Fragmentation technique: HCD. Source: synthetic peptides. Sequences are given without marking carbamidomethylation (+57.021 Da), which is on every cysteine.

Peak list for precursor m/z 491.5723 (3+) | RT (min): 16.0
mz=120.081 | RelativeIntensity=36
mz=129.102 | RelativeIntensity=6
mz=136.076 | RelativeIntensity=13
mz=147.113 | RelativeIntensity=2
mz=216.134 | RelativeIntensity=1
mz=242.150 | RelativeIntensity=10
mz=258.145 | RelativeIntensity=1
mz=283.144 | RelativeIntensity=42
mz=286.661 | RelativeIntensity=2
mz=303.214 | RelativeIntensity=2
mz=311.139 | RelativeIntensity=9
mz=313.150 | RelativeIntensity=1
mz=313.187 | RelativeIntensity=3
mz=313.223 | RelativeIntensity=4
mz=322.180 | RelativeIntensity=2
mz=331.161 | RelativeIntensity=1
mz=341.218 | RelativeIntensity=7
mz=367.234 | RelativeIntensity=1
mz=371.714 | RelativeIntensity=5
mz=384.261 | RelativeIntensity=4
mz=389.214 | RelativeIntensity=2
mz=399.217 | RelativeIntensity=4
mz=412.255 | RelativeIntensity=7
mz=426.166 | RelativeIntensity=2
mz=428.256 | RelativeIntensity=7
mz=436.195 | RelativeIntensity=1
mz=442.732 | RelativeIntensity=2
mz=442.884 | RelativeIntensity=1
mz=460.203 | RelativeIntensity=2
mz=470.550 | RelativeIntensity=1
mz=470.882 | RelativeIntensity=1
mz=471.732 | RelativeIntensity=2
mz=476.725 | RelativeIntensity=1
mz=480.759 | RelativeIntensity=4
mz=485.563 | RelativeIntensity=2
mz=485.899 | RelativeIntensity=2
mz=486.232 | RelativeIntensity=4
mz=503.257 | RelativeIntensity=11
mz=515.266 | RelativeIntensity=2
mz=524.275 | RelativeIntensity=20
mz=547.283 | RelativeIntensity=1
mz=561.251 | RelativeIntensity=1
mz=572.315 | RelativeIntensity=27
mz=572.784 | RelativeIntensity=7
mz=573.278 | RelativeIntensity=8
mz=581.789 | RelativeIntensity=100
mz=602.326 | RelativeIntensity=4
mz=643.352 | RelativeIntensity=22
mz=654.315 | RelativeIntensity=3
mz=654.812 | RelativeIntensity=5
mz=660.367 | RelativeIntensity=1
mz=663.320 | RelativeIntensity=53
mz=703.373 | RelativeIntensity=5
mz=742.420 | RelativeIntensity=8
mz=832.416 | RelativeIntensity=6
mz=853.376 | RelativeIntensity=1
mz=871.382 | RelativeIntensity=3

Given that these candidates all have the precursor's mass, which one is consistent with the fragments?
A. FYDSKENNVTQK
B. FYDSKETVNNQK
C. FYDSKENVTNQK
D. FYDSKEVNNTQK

Which one? B, FYDSKETVNNQK. b and y ions matched to peaks: 9 for A, 14 for B, 10 for C and 9 for D.

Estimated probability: 0.99
Fragment ions: {"y10^2": 581.789, "y11^2": 663.320, "a2": 283.144, "imm(F)": 120.081, "y9^2": 524.275, "imm(Y)": 136.076, "y4": 503.257, "b2": 311.139, "y10-NH3^2": 573.278, "y10-H2O^2": 572.784, "y7": 832.416, "y1-H2O": 129.102, "y6": 703.373, "y11-NH3^2": 654.812, "y5": 602.326, "y8^2": 480.759, "y4-NH3": 486.232, "y11-H2O^2": 654.315, "b7": 871.382, "y1": 147.113, "precursor-NH3^3": 485.899, "b3": 426.166, "precursor-H2O^3": 485.563, "y3": 389.214, "DSKE internal": 460.203, "y9-H2O^2": 515.266, "b7^2": 436.195, "b8-H2O^2": 476.725, "SK internal": 216.134, "DSK-H2O internal": 313.150, "y2-NH3": 258.145, "b7-H2O": 853.376, "DSK internal": 331.161}